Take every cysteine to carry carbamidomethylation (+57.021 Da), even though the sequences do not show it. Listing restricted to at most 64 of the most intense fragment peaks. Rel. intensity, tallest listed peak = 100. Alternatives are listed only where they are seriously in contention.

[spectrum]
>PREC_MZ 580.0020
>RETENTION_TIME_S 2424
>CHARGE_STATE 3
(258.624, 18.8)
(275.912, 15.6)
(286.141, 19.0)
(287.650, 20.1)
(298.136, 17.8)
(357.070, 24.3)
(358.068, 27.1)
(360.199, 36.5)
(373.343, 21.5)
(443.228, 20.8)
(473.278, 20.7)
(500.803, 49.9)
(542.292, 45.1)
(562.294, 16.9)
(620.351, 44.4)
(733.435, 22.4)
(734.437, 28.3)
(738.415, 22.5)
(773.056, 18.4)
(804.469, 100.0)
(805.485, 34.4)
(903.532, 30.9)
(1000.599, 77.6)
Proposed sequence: SQGVAVPVPVALFLGQR
Estimated probability: 90%
Matched intensity: 64%; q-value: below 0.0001; Order taken from the database: S1-A5, P7-V8, G15-R17
Marked peaks: y7 at 804.469, y9 at 1000.599, y9^2 at 500.803, b6 at 542.292, y5 at 620.351, y3 at 360.199, y8 at 903.532, b8 at 738.415, y6 at 733.435, b5 at 443.228, y4 at 473.278

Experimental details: The specimen is from Myxococcus xanthus. Cells with biotin 100 µM and cephalexin 35 µg/ml for 4 h; RIPA lysis, streptavidin bead enrichment, on-bead trypsin digest, C18 desalting; nanoLC C18 40 min gradient, Orbitrap Exploris 480, data-dependent acquisition. Recorded for this sample: material: cells; treatment: biotin 100 µM and cephalexin 35 µg/ml; time: 4 h; medium: 1% CTT liquid medium; extract: streptavidin enrichment of biotinylated proteins, on-bead tryptic digest. Digestion was done with trypsin. MS instrument: Orbitrap Exploris 480 | fragmentation: HCD.